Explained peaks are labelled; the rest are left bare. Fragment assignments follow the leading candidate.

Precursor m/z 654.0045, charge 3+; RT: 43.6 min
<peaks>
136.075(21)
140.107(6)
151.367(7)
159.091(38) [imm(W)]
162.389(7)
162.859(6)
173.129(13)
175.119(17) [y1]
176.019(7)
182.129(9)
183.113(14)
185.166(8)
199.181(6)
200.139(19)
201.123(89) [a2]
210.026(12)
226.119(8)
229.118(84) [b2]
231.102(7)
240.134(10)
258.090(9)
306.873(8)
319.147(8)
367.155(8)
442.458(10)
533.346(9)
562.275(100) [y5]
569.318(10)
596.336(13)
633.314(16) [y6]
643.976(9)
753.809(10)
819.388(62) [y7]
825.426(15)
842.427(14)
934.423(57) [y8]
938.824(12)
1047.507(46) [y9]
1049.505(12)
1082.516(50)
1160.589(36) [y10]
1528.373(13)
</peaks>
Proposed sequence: VEVSQEKLLDWAGC[Carbamidomethyl]VAR
Assignment confidence: 99%
Theoretical neutral mass: 1958.9884 Da
Explained intensity: 60%
Cleavages seen: 8 of 16
Organism: Salmo salar
Neutral mass: 1958.992 Da
Residues the ladder does not order: V1-E2, V3-K7, G13-A16

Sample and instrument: Derived from Salmo salar. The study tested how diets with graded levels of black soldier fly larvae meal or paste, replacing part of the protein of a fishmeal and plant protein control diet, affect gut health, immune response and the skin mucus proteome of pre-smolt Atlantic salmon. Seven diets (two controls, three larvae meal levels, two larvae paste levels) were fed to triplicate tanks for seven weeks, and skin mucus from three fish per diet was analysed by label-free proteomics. Experimental condition: material: skin mucus; time: 7 weeks of feeding. The protein sample was treated with trypsin for digestion. Tandem mass spectra were obtained on Q Exactive by means of HCD fragmentation.